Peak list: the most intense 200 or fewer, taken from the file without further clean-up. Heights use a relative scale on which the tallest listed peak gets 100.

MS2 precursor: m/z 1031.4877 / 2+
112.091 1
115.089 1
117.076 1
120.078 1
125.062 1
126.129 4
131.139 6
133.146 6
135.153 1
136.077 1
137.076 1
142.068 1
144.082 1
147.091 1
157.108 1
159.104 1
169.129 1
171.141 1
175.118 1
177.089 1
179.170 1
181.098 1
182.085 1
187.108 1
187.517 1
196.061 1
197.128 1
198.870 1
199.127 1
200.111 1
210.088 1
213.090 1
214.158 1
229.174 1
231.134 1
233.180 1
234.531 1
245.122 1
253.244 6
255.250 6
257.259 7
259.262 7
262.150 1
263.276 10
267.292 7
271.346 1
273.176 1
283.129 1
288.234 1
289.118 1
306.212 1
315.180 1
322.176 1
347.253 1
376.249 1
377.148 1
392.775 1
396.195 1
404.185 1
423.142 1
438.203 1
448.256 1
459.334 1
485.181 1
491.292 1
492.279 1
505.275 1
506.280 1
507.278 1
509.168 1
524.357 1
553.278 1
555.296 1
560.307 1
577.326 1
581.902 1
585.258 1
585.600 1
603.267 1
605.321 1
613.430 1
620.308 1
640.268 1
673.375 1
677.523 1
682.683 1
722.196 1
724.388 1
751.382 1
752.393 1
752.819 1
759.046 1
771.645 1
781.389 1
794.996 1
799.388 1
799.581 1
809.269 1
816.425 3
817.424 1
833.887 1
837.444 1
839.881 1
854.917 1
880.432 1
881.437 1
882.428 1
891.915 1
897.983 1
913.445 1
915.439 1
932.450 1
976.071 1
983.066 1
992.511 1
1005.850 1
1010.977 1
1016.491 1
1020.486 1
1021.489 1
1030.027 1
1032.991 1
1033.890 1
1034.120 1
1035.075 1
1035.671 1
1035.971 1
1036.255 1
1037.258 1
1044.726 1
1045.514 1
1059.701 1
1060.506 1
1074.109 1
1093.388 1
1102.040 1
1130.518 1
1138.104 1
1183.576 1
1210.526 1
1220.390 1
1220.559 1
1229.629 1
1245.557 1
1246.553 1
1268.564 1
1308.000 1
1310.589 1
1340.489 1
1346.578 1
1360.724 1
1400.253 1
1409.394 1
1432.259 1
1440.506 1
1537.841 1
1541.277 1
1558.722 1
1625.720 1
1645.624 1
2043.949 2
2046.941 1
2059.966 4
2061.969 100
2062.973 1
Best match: [TMTpro]-ADNFEYSDPVDGSVSR
Certainty: 0.60
Alternatives: n/a
Interpreted peaks:
2061.969 parent
133.146 tag reporter
131.139 tag reporter
126.129 tag reporter
816.425 y8
505.275 y5
175.118 y1
1246.553 b8
2062.973 parent isotope
120.078 immonium F
136.077 immonium Y
752.393 b4
817.424 y8 isotope
881.437 b5
157.108 y1-H2O
1310.589 y12
376.249 b1
603.267 y6-NH3
799.388 y8-NH3
135.153 tag reporter
262.150 y2
913.445 y9-H2O
605.321 b3
620.308 y6
506.280 y5 isotope
245.122 y2-NH3
577.326 a3
448.256 y4

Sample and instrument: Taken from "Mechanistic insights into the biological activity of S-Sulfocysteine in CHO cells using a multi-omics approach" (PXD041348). The analysed material came from Cricetulus griseus. The sample: run type: fraction series; strain: CHO-K1 GS; material: cells; extract: tryptic peptides, high pH reversed-phase fraction; fraction: fraction 1. Cleaved with trypsin. Acquired on timsTOF Pro.